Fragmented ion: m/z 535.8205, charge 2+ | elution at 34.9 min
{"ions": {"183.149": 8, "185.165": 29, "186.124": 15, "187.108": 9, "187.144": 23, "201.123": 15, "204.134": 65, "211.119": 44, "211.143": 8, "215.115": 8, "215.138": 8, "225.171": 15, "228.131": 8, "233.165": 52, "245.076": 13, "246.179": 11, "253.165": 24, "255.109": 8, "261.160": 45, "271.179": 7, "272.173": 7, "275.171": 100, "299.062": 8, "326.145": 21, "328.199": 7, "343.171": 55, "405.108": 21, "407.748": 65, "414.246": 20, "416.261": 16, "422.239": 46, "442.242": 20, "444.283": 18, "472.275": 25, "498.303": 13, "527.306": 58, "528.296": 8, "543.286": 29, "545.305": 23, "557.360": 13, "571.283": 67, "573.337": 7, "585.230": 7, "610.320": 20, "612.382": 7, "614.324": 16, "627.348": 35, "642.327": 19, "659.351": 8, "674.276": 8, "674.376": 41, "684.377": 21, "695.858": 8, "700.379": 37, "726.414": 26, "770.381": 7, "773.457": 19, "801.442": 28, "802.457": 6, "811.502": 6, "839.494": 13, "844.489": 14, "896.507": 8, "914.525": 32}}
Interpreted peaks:
573.337,y_5
801.442,y_7 +VE
914.525,y_8 +L
498.303,b_4
627.348,b_5 +E
726.414,b_6 +V
839.494,b_7 +L
896.507,b_8 +G
215.115,y_2-NH3
328.199,y_3-NH3
684.377,y_6-H2O
253.165,b_2-NH3
610.320,b_5-NH3
811.502,a_7
527.306,prec-NH3++
Possible peptides:
  RLVEEVLGR (confidence 0.99)
Modified residues: none | Molecular formula: C46H83N15O14 | Monoisotopic mass: 1069.6244 Da | Error: +1.9 ppm | Share of listed intensity explained: 21% | Bond coverage: 7 of 8

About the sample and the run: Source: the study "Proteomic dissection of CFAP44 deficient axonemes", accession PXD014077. Organism(s): Leishmania mexicana MHOM/GT/2001/U1103. Promastigotes extracted with 1% octylglucoside, then 1M NaCl; flagellar skeletons purified by sucrose gradient centrifugation; FASP tryptic digestion; LC-MS/MS on Q Exactive; label-free quantitation (SINQ). Conditions of this sample: strain: MHOM/GT/2001/U1103 Cas9 T7; material: flagellar skeletons (axonemes) of promastigotes; genotype: parental (Cas9 T7); extract: detergent- and salt-insoluble flagellar skeleton fraction. Digested with trypsin. These are HCD spectra acquired on Q Exactive.